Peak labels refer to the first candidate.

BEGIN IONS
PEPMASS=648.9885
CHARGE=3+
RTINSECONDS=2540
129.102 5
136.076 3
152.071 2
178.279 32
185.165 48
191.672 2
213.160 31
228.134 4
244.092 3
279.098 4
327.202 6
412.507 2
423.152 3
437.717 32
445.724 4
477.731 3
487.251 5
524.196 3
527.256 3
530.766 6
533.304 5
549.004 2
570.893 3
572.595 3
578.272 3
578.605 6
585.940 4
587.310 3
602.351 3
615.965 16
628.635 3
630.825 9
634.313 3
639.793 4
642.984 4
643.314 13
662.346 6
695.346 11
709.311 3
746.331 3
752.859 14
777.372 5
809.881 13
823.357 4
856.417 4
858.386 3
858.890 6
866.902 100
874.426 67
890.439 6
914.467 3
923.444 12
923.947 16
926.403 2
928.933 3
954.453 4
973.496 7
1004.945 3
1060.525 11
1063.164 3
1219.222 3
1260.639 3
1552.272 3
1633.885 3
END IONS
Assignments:
129.102,y1-18
185.165,a2
213.160,b2
228.134,int. LN
327.202,b3
437.717,y7^2+
487.251,y8^2+
530.766,y9^2+
533.304,y4
578.272,y15^3+
587.310,y10^2+
615.965,y16^3+
630.825,y11^2+
642.984,p-18^3+
643.314,p-17^3+
662.346,y5
695.346,y12^2+
752.859,y13^2+
777.372,y6
809.881,y14^2+
856.417,y7-18
858.386,y15-17^2+
858.890,y15-17^2+ iso1
866.902,y15^2+
874.426,y7
923.444,y16^2+
923.947,y16^2+ iso1
954.453,b9-18
973.496,y8
1060.525,y9
1260.639,y11
Suggested sequence: VLNNDESLSVPDETREK
Confidence: confident
Competing matches: none close
Modified residues: none | Formula: C80H133N23O33 | Monoisotopic mass: 1943.9436 Da | Precursor mass error: +0.0 ppm | Order taken from the database: T14-K17

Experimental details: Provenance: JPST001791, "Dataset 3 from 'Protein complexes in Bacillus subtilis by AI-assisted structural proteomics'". Sample species: Bacillus subtilis subsp. subtilis str. 168. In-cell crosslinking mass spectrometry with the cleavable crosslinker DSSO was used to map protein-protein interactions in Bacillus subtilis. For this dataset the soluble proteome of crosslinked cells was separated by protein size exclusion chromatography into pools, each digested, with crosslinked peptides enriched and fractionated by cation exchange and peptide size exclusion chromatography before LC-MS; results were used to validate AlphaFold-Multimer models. Sample conditions: strain: 168; material: cells, soluble proteome; treatment: in-cell crosslinking with DSSO; extract: crosslinked peptides enriched by cation exchange and size exclusion chromatography. Digestion enzyme: trypsin. The data come from Orbitrap Fusion Lumos.